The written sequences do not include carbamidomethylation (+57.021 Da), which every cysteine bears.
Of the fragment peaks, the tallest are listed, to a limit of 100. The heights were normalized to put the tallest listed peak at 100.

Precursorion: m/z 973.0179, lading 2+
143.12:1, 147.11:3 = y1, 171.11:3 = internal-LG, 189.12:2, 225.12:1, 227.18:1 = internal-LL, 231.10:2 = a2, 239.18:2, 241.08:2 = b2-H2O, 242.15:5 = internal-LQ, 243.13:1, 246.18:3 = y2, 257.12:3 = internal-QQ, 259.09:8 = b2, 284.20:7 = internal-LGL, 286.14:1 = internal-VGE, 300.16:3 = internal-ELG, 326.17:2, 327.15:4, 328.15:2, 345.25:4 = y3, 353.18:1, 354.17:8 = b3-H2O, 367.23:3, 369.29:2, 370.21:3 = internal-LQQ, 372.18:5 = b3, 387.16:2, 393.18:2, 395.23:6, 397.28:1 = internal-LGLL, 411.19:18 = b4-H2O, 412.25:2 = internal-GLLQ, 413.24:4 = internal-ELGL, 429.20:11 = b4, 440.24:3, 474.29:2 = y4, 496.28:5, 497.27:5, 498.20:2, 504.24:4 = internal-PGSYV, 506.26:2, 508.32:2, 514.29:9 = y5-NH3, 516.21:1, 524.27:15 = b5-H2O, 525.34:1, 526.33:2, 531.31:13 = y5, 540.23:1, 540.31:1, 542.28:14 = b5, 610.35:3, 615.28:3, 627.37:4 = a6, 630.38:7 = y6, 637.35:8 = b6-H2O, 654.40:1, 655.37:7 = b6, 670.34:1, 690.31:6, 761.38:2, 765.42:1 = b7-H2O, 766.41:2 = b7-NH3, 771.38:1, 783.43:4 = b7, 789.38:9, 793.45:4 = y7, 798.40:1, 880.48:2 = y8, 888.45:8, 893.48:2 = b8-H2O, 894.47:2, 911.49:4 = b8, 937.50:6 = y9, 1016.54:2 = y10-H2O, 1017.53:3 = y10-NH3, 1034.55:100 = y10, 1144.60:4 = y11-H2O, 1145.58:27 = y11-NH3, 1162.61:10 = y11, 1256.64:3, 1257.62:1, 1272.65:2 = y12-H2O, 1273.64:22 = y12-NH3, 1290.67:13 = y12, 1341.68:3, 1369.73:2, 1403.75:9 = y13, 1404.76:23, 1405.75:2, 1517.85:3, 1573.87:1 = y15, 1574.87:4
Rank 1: EELGLLQQPGSYVGEVVK
Assignment confidence: high
Other contenders: none close
Modified residues: none
Molecular formula: C87H141N21O29
Calculated monoisotopic mass: 1944.0204 Da
Mass error: +0.4 ppm
Bonds covered: 16 of 17
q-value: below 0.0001
Protein match: 26S proteasome regulatory subunit 8 homolog (SMACR_04125, A0A8S8ZHT0)
Species: Sordaria macrospora
Order not shown by the fragments: none

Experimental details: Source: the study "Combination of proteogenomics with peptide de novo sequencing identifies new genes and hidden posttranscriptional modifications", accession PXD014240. Sample organism: Sordaria macrospora. Conditions of this sample: strain: R19027 (wild type); genotype: wild type; genome: PRJNA391581; material: mycelium; time: 7 days; medium: BMM liquid medium; method: trypsin digestion, pH 8. The proteins were cleaved with trypsin.